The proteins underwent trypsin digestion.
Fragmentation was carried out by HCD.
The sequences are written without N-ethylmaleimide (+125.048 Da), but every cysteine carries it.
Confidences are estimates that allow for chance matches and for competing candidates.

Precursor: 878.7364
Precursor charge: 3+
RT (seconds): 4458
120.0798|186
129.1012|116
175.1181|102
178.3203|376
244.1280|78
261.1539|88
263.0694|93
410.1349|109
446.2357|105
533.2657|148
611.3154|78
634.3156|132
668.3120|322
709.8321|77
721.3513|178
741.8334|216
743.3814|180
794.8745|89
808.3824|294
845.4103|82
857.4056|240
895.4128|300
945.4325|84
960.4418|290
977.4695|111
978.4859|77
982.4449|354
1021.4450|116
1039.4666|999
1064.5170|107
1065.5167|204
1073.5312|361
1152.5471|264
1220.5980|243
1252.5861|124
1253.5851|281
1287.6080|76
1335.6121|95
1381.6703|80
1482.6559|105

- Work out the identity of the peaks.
    1039.4666 y12
  1073.5312 b11
  982.4449 y11
  668.3120 b13(2+)
  895.4128 y10
  808.3824 y9
  960.4418 b10
  1152.5471 y13
  1220.5980 b12
  857.4056 p-CH4SO(3+)
  741.8334 b14(2+)
  120.0798 imm. F
  721.3513 y8
  533.2657 y6
  634.3156 y7
  1021.4450 y12-H2O
  129.1012 y1-H2O
  410.1349 FDM[+15.9949] internal
  1482.6559 b14
  446.2357 y5
  1335.6121 b13
  263.0694 DM[+15.9949] internal
  261.1539 y2
  845.4103 b9
  244.1280 y2-NH3
  611.3154 b7

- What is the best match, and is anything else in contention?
  KPAGAADFSDIFDM[+15.9949]LGSSSSTSGGANK (confidence 99%)

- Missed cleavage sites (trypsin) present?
  Zero missed sites.

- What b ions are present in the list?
  b7, b9, b10, b11, b12, b13 and b14.

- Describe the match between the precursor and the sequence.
  The error is -1.6 ppm relative to the theoretical m/z of 878.7378.